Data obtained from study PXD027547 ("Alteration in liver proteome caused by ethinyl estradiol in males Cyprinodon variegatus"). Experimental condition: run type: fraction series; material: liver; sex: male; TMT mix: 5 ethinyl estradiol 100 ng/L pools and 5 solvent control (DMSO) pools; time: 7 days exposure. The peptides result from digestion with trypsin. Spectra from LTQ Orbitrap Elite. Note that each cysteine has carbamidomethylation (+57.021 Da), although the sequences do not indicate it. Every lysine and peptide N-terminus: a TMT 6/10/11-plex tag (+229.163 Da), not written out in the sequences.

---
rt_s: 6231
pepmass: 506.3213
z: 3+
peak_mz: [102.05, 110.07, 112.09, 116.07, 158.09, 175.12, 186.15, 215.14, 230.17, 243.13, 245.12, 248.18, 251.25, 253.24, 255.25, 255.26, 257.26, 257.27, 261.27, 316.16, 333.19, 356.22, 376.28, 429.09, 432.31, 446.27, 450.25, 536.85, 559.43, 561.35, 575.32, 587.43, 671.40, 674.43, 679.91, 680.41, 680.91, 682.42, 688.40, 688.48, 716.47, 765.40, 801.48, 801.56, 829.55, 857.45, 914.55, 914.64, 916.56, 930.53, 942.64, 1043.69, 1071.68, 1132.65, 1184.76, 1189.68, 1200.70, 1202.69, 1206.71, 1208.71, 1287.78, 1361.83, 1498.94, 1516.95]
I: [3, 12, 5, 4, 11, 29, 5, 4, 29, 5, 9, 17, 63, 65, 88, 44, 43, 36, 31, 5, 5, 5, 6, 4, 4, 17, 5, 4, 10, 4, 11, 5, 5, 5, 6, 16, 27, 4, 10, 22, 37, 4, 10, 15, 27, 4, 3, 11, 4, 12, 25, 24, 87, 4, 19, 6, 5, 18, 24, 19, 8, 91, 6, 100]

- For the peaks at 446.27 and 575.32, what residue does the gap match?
  Taking the difference yields 129.05, in agreement with glutamate (E), residue mass 129.04.

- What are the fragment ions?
  imm E at 102.05 | imm R-NH3 at 112.09 | y1-NH3 at 158.09 | y1 at 175.12 | whole tag at 230.17 | y2-NH3 at 245.12 | y3-NH3 at 316.16 | y3 at 333.19 | ELL internal at 356.22 | y4 at 446.27 | a1 at 559.43 | y5 at 575.32 | b1 at 587.43 | y6 at 688.40 | a2 at 688.48 | b2 at 716.47 | y7 at 801.48 | a3 at 801.56 | b3 at 829.55 | a4 at 914.64 | y8 at 930.53 | b4 at 942.64 | a5 at 1043.69 | b5 at 1071.68 | b6 at 1184.76 | precursor at 1516.95

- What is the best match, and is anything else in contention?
  KELLELASR
Conf.: firm

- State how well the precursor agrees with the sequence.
  Error +2.0 ppm vs. calculated m/z 506.3203.

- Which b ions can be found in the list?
  b1, b2, b3, b4, b5 and b6.

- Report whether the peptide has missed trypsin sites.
  1 found, after K1.